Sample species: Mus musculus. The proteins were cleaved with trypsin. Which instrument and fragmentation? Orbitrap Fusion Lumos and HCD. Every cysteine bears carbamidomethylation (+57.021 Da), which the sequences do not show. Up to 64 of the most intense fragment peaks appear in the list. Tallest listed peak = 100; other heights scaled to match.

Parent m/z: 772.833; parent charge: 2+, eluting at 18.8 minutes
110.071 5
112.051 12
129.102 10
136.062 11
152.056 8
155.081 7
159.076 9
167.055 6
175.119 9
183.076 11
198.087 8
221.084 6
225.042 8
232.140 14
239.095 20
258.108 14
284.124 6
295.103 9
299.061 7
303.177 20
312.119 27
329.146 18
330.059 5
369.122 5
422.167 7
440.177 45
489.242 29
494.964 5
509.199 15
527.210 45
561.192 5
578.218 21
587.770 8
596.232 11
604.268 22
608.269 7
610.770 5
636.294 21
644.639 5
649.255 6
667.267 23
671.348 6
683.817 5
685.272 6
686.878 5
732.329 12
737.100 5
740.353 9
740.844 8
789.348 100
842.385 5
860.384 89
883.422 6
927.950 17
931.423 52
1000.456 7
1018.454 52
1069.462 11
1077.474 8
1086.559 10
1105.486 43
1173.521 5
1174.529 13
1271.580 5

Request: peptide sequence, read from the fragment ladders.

The precursor, m/z 772.833 with charge state 2+, has neutral mass 1543.651 Da.

y series, C-terminal residue first, counted from water plus a proton (19.018):
y1 175.119: +156.101 = R
y2 232.140: +57.021 = G
y3 303.177: +71.037 = A
y? 489.242: +186.065 = maybe W, or A + D, or E + G; order not shown
y? 604.268: +115.026 = D
y? 732.329: +128.061 = Q
y? 789.348: +57.019 = G
y? 860.384: +71.036 = A
y? 931.423: +71.039 = A
y? 1018.454: +87.031 = S
y? 1105.486: +87.032 = S
Gap from the last y ion to MH+: 439.17 = an unresolved gap

b ions: N-terminus first, starting mass one proton (1.007):
b? 183.076: +182.069 = an unresolved gap
b? 312.119: +129.043 = E
b? 440.177: +128.058 = Q
b? 527.210: +87.033 = S
b? 685.272: +158.062 = maybe A + S, or G + T; order not shown

These singly charged ions give only part of the sequence: {182.069}EQSSAAGQD{186.065}AGR.

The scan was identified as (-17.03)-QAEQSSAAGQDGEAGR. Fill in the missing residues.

(-17.03)-QA accounts for the 182.069 gap (calc. 182.069).
GE accounts for the 186.065 gap (calc. 186.064).
Calculated mass 1543.650 Da; observed 1543.651 Da.

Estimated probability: 99%
Peaks accounted for: y8+ 789.348; y9+ 860.384; y10+ 931.423; y11+ 1018.454; b5+ 527.210; b4+ 440.177; y12+ 1105.486; y5+ 489.242; b3+ 312.119; b7-H2O+ 667.267; y6+ 604.268; y3+ 303.177; int(AEQ) 329.146; b5-H2O+ 509.199; int(EQ) 258.108; y2+ 232.140; y7+ 732.329; b2+ 183.076; b6-H2O+ 596.232; y1+ 175.119; int(SA) 159.076; a2+ 155.081; b4-H2O+ 422.167; y13-H2O++ 608.269; a3+ 284.124; b7+ 685.272